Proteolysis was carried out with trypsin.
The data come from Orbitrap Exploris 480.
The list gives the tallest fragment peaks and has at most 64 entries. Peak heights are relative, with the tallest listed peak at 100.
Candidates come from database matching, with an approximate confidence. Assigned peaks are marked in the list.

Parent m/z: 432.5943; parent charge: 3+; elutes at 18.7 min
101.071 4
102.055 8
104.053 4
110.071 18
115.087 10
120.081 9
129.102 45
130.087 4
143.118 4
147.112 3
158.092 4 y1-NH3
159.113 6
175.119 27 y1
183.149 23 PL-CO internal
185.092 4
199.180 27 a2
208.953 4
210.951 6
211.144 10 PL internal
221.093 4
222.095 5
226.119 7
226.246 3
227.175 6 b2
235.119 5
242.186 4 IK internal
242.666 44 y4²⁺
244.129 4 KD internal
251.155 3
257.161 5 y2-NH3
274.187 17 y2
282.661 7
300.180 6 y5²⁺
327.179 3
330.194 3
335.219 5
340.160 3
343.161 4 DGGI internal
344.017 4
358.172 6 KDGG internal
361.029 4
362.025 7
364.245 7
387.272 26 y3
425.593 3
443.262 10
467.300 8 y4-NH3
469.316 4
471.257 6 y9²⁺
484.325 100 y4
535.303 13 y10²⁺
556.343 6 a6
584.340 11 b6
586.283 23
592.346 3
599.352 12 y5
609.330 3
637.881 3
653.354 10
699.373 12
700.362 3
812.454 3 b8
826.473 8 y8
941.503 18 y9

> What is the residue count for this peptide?
Peptide length = 12 residues.

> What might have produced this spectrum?
IIKDGGIDPLVR (99%)